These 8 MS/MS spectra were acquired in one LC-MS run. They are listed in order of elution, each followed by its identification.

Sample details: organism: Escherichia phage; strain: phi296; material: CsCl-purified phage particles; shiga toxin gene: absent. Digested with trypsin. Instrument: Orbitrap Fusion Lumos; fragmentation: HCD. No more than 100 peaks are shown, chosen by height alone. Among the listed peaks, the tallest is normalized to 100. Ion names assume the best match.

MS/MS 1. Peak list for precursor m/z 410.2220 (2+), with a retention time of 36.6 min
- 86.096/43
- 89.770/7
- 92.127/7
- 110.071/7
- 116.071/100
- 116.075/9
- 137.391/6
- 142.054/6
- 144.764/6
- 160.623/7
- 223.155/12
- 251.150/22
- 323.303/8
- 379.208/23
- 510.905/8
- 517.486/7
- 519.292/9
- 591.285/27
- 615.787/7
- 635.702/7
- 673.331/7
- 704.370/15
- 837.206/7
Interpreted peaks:
116.071 → y1
251.150 → b2
379.208 → b4
591.285 → b6
704.370 → b7
223.155 → a2
86.096 → immonium L/I
110.071 → immonium H
Best candidate: HLGAPDLP (0.98)
Intensity explained: 70% | Precursor neutral mass: 818.429 Da | Order taken from the database: H1-L2, G3-A4, P5-D6

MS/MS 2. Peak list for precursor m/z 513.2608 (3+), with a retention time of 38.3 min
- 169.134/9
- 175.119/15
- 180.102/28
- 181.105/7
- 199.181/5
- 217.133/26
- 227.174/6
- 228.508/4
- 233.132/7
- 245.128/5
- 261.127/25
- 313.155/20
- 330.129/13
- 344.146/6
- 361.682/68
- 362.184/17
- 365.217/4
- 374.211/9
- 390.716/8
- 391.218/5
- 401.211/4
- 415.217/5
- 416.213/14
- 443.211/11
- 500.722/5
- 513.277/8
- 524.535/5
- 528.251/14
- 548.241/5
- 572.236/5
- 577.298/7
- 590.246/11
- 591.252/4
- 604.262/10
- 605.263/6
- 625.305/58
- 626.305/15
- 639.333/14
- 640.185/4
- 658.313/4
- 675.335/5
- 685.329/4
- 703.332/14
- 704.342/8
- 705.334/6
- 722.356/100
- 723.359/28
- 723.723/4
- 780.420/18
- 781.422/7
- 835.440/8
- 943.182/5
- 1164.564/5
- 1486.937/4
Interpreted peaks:
175.119 → y1
528.251 → y4
625.305 → y5
313.155 → y5++
722.356 → y6
361.682 → y6++
835.440 → y7
1164.564 → y10
639.333 → y11++
261.127 → b2
374.211 → b3
604.262 → b5
703.332 → b6
705.334 → y6-NH3
685.329 → b6-H2O
233.132 → a2
675.335 → a6
330.129 → internal N(+0.98)DV
344.146 → internal IN(+0.98)D
443.211 → internal IN(+0.98)DV
362.184 → y6++ 13C
605.263 → b5 13C
626.305 → y5 13C
704.342 → b6 13C
723.359 → y6 13C
Best candidate: IM(+15.99)IN(+0.98)DVLPPTHDR (0.95)
Intensity explained: 68% | Precursor neutral mass: 1536.761 Da | Order taken from the database: I1-M2, N4-D5, T10-D12

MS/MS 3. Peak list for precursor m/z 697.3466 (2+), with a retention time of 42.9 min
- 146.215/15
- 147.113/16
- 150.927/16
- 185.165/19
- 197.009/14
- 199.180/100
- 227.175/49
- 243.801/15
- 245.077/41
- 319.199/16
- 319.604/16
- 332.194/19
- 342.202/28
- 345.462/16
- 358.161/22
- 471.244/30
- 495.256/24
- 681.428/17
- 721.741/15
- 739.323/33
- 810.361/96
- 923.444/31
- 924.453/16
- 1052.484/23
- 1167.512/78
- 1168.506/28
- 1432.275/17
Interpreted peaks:
147.113 → y1
332.194 → y3
495.256 → y4
739.323 → y6
810.361 → y7
923.444 → y8
1052.484 → y9
1167.512 → y10
227.175 → b2
342.202 → b3
471.244 → b4
199.180 → a2
245.077 → internal DE
358.161 → internal LDE
924.453 → y8 13C
1168.506 → y10 13C
Best candidate: ILDEIADEYQGK (0.99)
Intensity explained: 78% | Precursor neutral mass: 1392.679 Da | Order taken from the database: D7-E8, Q10-G11

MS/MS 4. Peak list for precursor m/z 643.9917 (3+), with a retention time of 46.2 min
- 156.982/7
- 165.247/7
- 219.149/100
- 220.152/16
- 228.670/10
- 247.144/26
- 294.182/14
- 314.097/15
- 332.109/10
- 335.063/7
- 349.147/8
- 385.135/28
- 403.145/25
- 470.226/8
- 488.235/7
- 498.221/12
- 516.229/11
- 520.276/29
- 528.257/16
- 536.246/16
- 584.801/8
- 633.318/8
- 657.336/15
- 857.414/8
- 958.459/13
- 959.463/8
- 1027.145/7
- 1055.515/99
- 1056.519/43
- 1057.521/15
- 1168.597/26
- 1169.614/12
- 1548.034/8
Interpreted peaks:
294.182 → y2
520.276 → y4
657.336 → y5
857.414 → y7
958.459 → y8
1055.515 → y9
528.257 → y9++
1168.597 → y10
584.801 → y10++
247.144 → b2
219.149 → a2
314.097 → internal DDT-H2O
332.109 → internal DDT
403.145 → internal ADDT
536.246 → internal PTAEH
220.152 → a2 13C
959.463 → y8 13C
1056.519 → y9 13C
1057.521 → y9 13C2
Best candidate: FVADDTILPTAEHPEFK (0.99)
Intensity explained: 78% | Precursor neutral mass: 1928.953 Da | Order taken from the database: F1-V2, A3-I7, A11-E12, P14-E15, F16-K17

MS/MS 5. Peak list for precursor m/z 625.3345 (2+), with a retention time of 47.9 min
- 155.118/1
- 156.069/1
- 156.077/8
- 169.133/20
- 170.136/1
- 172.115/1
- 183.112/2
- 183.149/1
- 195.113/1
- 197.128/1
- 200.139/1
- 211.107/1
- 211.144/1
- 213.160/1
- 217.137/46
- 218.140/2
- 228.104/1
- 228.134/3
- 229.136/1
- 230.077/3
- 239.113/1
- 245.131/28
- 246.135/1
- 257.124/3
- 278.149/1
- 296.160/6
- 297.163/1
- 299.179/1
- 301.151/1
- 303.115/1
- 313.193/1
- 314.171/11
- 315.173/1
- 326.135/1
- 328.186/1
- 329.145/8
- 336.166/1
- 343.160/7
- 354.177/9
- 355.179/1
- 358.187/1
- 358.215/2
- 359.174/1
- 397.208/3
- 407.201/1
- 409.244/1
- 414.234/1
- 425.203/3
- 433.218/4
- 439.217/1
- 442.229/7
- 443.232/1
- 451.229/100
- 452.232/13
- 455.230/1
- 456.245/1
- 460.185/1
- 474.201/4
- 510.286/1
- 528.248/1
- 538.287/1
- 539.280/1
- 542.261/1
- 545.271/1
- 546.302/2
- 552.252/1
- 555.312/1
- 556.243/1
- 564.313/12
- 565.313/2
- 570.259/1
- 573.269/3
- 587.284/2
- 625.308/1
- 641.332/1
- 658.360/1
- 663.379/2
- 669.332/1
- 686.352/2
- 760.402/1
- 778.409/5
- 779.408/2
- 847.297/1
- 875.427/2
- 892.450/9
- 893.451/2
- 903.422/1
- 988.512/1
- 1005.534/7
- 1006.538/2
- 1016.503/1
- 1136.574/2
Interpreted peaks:
156.077 → y1
257.124 → y2
354.177 → y3
451.229 → y4
564.313 → y5
663.379 → y6
778.409 → y7
892.450 → y8
1005.534 → y9
1136.574 → y10
245.131 → b2
358.215 → b3
587.284 → b5
686.352 → b6
239.113 → y2-H2O
336.166 → y3-H2O
433.218 → y4-H2O
546.302 → y5-H2O
760.402 → y7-H2O
875.427 → y8-NH3
988.512 → y9-NH3
455.230 → b4-NH3
570.259 → b5-NH3
669.332 → b6-NH3
217.137 → a2
658.360 → a6
183.149 → internal LP-CO
195.113 → internal PP
200.139 → internal IN-CO
211.144 → internal LP
213.160 → internal VL
228.134 → internal IN
230.077 → internal ND
278.149 → internal PPT-H2O
296.160 → internal PPT
328.186 → internal DVL
329.145 → internal NDV
343.160 → internal IND
359.174 → internal MIN
409.244 → internal LPPT
442.229 → internal INDV
474.201 → internal MIND
218.140 → a2 13C
229.136 → internal IN 13C
246.135 → b2 13C
297.163 → internal PPT 13C
355.179 → y3 13C
443.232 → internal INDV 13C
452.232 → y4 13C
565.313 → y5 13C
779.408 → y7 13C
893.451 → y8 13C
1006.538 → y9 13C
Best candidate: IMINDVLPPTH (0.99)
Intensity explained: 82% | Precursor neutral mass: 1248.654 Da | Order taken from the database: none

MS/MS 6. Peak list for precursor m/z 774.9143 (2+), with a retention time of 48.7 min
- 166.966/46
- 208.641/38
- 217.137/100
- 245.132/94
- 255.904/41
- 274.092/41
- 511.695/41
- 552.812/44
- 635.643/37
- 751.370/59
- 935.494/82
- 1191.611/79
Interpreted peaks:
751.370 → y7
935.494 → y9
1191.611 → y12
245.132 → b2
217.137 → a2
Best candidate: MLLGAQALANAYGQK (0.90)
Intensity explained: 59% | Precursor neutral mass: 1547.814 Da | Order taken from the database: M1-L2, G4-Q6, A7-L8, A9-K15

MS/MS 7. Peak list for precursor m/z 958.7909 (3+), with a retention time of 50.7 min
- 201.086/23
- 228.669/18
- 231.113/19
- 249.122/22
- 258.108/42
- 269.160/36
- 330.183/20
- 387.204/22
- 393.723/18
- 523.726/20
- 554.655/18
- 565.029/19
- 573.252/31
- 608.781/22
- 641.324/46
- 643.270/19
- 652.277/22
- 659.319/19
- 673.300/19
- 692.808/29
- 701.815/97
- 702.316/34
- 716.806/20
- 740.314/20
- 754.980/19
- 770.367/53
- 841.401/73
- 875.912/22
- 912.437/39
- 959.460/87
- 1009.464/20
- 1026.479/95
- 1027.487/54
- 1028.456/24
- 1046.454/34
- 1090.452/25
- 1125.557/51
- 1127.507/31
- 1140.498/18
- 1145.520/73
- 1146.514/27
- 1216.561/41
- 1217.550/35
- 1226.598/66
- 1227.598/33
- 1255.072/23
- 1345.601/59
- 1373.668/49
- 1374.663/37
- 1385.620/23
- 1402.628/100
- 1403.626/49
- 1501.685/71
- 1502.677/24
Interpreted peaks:
269.160 → y2
641.324 → y6
770.367 → y7
841.401 → y8
912.437 → y9
1026.479 → y10
1125.557 → y11
1226.598 → y12
1373.668 → y13
659.319 → b6
1046.454 → b10
523.726 → b10++
1145.520 → b11
1216.561 → b12
608.781 → b12++
1345.601 → b13
673.300 → b13++
1402.628 → b14
701.815 → b14++
1501.685 → b15
1009.464 → y10-NH3
1028.456 → b10-H2O
1127.507 → b11-H2O
692.808 → b14-H2O++
201.086 → internal AE
231.113 → internal FT-H2O
249.122 → internal FT
258.108 → internal AEG
702.316 → b14++ 13C
1027.487 → y10 13C
1146.514 → b11 13C
1227.598 → y12 13C
1374.663 → y13 13C
1403.626 → b14 13C
1502.677 → b15 13C
Best candidate: VYTGTHGNESVAEGVFTVNAAEADSVIH (0.99)
Intensity explained: 76% | Precursor neutral mass: 2873.351 Da | Order taken from the database: V1-H6, G7-S10, A23-V26, I27-H28

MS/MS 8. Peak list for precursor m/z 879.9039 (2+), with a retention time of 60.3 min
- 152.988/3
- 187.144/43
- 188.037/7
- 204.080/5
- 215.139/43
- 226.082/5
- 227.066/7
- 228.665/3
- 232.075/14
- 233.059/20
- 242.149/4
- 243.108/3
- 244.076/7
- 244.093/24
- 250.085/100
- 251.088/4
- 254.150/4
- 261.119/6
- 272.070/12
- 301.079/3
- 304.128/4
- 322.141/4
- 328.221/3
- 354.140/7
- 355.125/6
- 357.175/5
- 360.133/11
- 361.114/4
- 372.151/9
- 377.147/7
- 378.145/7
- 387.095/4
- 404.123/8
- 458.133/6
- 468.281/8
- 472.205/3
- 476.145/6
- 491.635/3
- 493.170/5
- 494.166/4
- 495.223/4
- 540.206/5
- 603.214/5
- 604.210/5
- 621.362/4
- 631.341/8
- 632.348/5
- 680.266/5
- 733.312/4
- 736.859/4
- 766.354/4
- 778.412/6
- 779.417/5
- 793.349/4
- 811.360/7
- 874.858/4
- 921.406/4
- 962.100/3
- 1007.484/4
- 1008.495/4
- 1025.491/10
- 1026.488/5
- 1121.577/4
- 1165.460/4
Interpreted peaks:
250.085 → y2
378.145 → y3
493.170 → y4
215.139 → b2
328.221 → b3
1025.491 → b9
232.075 → y2-H2O
360.133 → y3-H2O
361.114 → y3-NH3
476.145 → y4-NH3
603.214 → y5-H2O
468.281 → b5-H2O
631.341 → b6-H2O
778.412 → b7-H2O
1007.484 → b9-H2O
187.144 → a2
242.149 → internal LQ
244.093 → internal QD
304.128 → internal GTY-H2O
322.141 → internal GTY
357.175 → internal DLQ
372.151 → internal QDQ
377.147 → internal FND
404.123 → internal DQC(+57.02)
472.205 → internal DLQD
540.206 → internal YFND
251.088 → y2 13C
632.348 → b6-H2O 13C
779.417 → b7-H2O 13C
1008.495 → b9-H2O 13C
1026.488 → b9 13C
Best candidate: TLLGTYFNDLQDQC(+57.02)A (0.90)
Intensity explained: 68% | Precursor neutral mass: 1757.793 Da | Order taken from the database: T1-L2, G4-D9, L10-Q11, C14-A15